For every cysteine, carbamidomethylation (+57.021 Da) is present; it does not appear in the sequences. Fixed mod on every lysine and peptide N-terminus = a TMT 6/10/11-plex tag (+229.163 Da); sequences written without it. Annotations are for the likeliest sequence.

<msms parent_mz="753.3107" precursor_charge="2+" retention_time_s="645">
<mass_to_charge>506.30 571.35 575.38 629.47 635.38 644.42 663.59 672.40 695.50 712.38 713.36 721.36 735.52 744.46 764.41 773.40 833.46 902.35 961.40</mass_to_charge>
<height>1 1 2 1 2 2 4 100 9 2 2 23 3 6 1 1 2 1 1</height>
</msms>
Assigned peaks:
y5	575.38
y6-98	644.42
y7-98	773.40
b5-98	833.46
b6-98	961.40
prec-18^2+	744.46
Candidate sequences:
1) M(ox)EEES(ph)QSQGR 85%
2) M(ox)EEESQS(ph)QGR 5%
The fragments leave the site open.
PTMs: oxidation on M1 and phosphorylation on S5 | Calculated monoisotopic mass: 1504.6068 Da | Error: +0.0 ppm | Intensity explained: 9% | Bonds covered: 1 of 9 | Protein's organism: Homo sapiens | Measured neutral mass: 1504.607 Da | Order not shown by the fragments: M1-S5, Q6-R10

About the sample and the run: Species: Homo sapiens. Sample details: strain: ALL-5 primary acute lymphoblastic leukemia cells; material: cells (G1 phase, elutriated); health: acute lymphoblastic leukemia; medium: Iscove's Modified Dulbecco's Medium with supplements; extract: phosphopeptide enriched (TiO2 and Fe-NTA). Enzymatic digestion was performed using trypsin. The mass spectrometer was Orbitrap Fusion Lumos. Fragment tolerance: 0.5 m/z.